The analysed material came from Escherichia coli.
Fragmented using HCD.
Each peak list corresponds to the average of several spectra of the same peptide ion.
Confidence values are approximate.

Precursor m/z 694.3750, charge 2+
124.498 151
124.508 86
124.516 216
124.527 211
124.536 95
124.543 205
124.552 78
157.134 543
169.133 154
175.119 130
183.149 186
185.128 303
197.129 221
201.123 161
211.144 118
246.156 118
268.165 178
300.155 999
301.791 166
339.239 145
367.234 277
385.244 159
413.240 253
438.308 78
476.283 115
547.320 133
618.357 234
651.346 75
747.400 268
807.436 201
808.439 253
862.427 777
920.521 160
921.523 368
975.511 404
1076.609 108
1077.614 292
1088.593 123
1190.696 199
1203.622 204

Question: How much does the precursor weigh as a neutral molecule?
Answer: By the relation M = (m/z − 1.00728) × 2, M is 1386.735 Da.

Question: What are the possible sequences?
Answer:
#1 AIDLIDEAASSI[Methyl]R 0.99

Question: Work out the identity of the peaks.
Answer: 157.134 [a2], 175.119 [y1], 185.128 [b2], 300.155 [b3], 385.244 [a4], 413.240 [b4], 476.283 [y4], 547.320 [y5], 618.357 [y6], 747.400 [y7], 862.427 [y8], 975.511 [y9], 1088.593 [y10], 1203.622 [y11]